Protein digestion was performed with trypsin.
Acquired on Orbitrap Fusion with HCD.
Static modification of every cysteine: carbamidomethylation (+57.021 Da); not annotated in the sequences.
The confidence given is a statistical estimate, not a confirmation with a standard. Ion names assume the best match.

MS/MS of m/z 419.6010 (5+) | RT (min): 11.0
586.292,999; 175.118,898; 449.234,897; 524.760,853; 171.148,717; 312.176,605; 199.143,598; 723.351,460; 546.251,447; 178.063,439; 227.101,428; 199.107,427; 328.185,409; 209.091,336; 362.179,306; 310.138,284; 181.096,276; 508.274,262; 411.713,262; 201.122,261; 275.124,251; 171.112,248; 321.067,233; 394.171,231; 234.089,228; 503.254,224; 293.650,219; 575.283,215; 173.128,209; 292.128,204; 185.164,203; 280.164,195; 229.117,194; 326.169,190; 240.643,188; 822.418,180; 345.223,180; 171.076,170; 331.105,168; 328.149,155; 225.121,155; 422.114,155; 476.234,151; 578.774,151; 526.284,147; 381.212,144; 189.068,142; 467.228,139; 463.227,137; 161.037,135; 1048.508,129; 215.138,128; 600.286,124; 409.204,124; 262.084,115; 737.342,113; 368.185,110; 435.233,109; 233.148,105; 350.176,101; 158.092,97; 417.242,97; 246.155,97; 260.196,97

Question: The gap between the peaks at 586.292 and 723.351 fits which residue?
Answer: The gap equals 137.059 and corresponds to histidine (H), which has a residue mass of 137.059.

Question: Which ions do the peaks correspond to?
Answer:
586.292,y4
175.118,y1
449.234,y3
524.760,y8(2+)
171.148,a2
312.176,y2
199.143,b2
723.351,y5
227.101,int(EP)
199.107,int(PT)
328.185,b3
209.091,int(EP-18)
362.179,y5(2+)
310.138,int(EPT-18)
181.096,int(PT-18)
508.274,b5-18
411.713,y6(2+)
201.122,int(TV)
275.124,int(HH)
171.112,int(PT-28)
321.067,int(CC)
234.089,int(CT-28)
293.650,y4(2+)
575.283,y9(2+)
173.128,int(TV-28)
229.117,int(VE)
326.169,int(VEP)
822.418,y6
328.149,int(EPT)
225.121,y3(2+)
422.114,int(CCT)
476.234,y7(2+)
526.284,b5
467.228,y7-18(2+)
463.227,int(PEVH)
1048.508,y8
600.286,int(PEVHH)
262.084,int(CT)
737.342,int(PEVHHH)
350.176,y8(3+)
158.092,y1-17

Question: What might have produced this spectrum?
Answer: VVEPTVCCTPEVHHHHR (confidence 0.99)

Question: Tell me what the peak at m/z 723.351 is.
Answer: m/z 723.351 is y5: the last 5 residues (HHHHR), charge 1+.

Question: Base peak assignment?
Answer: The ion y4 accounts for m/z 586.292: the last 4 residues (HHHR), charge 1+.

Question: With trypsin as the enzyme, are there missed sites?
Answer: None.

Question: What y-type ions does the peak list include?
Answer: y1, y2, y3, y4, y5, y6, y7, y8 and y9.